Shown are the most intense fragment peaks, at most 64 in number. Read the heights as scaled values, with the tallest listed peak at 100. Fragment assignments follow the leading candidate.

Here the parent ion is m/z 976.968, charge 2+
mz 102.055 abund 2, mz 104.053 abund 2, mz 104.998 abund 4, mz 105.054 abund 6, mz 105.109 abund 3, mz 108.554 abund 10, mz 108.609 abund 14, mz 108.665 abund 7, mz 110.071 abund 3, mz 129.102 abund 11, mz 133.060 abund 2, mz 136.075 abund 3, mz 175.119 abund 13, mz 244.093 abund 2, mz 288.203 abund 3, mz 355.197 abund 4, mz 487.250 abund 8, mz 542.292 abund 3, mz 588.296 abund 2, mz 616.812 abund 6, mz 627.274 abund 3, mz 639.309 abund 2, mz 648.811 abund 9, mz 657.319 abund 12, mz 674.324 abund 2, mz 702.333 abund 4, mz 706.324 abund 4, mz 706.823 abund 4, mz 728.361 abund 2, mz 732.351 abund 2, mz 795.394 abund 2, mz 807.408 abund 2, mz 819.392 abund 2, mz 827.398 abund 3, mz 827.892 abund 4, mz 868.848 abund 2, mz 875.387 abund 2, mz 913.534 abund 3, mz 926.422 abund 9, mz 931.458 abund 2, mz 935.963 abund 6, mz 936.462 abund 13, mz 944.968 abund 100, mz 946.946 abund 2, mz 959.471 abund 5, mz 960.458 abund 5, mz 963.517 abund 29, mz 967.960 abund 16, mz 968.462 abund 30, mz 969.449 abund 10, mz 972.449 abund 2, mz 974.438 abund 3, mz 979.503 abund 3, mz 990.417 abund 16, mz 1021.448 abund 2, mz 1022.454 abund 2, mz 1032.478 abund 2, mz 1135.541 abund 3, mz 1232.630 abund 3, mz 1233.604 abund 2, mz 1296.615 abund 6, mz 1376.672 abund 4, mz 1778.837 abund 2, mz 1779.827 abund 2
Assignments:
- y1 +R, 175.12
- y7, 963.52
- y10 +AM[Oxidation]D, 1296.62
- y10++, 648.81
- y11++ +D, 706.32
- y13++ +NK, 827.40
- b5, 542.29
- b6 +D, 657.32
- b7 +A, 728.36
- b8 +M[Oxidation], 875.39
- b9 +D, 990.42
- y10-CH4SO++, 616.81
- y11-CH4SO++, 674.32
- y13-CH4SO++, 795.39
- b6-H2O, 639.31
- b9-CH4SO, 926.42
- precursor-CH4SO++, 944.97
- precursor-H2O++, 967.96
- precursor-NH3++, 968.46
- immonium E, 102.06
- immonium M, 104.05
- y11++ isotope, 706.82
Matches: {"IGENKDAM[Oxidation]DGWFRLER": 0.90}
Mods: oxidation on M8
Molecular formula: C84H129N25O27S
Bond coverage: 7 of 15
Observed mass: 1951.921 Da
Order not fixed by the main ion series: I1-E3, N4-K5, G10-E15

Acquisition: Experimental condition: material: tempeh; extract: SDS lysate, S-Trap tryptic peptides. The protease used was trypsin. MS/MS on Orbitrap Exploris 480, fragmentation by HCD.